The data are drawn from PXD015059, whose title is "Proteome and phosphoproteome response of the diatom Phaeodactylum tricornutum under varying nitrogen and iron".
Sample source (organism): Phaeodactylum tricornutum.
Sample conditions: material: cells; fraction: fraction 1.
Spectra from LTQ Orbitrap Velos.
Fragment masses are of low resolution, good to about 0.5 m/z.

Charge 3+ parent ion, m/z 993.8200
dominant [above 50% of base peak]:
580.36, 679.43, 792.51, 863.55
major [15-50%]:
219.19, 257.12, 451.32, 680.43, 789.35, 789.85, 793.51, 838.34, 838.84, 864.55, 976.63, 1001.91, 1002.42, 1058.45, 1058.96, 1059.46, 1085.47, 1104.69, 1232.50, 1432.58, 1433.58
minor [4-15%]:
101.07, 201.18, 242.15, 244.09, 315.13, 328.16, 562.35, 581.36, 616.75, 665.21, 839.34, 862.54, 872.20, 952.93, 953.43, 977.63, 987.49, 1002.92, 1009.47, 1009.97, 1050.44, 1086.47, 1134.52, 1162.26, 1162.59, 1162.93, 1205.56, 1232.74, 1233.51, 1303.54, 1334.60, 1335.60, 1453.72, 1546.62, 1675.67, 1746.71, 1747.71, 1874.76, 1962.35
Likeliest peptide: not identified
Precursor neutral mass: 2978.438 Da